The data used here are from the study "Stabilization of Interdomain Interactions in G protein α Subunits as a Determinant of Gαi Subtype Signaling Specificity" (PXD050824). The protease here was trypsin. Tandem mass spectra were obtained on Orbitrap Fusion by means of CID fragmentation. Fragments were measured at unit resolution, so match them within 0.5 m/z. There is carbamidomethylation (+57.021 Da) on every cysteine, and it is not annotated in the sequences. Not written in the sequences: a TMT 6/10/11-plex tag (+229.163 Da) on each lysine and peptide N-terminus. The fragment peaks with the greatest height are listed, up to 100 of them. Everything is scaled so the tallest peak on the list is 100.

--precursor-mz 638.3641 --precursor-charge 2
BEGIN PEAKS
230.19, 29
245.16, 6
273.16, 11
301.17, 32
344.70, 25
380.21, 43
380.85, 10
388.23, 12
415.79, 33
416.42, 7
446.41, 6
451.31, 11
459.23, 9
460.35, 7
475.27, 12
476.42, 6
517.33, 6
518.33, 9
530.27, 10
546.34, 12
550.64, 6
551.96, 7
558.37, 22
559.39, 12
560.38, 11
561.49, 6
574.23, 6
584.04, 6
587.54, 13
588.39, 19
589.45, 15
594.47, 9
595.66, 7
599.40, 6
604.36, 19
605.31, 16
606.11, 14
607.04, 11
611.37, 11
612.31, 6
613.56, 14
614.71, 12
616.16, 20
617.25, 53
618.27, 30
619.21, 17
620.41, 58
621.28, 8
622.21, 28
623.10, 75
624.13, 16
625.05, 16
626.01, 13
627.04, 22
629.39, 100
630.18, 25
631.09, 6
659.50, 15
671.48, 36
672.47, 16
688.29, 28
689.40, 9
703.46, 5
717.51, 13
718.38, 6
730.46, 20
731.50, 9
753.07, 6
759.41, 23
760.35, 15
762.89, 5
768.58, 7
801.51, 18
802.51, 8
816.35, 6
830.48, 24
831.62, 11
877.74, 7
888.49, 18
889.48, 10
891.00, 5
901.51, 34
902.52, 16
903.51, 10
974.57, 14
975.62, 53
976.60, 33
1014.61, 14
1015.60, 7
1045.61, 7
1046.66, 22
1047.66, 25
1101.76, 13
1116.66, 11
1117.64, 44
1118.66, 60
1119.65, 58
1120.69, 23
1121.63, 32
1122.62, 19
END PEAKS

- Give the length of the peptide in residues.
  It contains 12 residues.

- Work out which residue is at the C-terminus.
  Arginine, symbol R.

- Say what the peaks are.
  446.41,y4
517.33,y5 +A
588.39,y6 +A
659.50,y7 +A
730.46,y8 +A
801.51,y9 +A
888.49,y10 +S
975.62,y11 +S
301.17,b1 +A
388.23,b2 +S
475.27,b3 +S
546.34,b4 +A
617.25,b5 +A
688.29,b6 +A
759.41,b7 +A
830.48,b8 +A
901.51,b9 +A
1014.61,b10 +L
245.16,y2-NH3
599.40,b5-H2O
273.16,a1
518.33,a4
629.39,precursor-H2O^2+
689.40,b6 isotope
731.50,y8 isotope
831.62,b8 isotope
889.48,y10 isotope
902.52,b9 isotope
976.60,y11 isotope
1015.60,b10 isotope

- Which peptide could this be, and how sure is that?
  1. ASSAAAAAALSR	99%

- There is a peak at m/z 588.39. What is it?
  The ion y6 gives the peak at m/z 588.39; it corresponds to the last 6 residues (AAALSR), charge 1+.

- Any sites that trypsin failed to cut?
  There are none.

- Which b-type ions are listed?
  b1, b2, b3, b4, b5, b6, b7, b8, b9 and b10.

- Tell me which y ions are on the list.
  y4, y5, y6, y7, y8, y9, y10 and y11.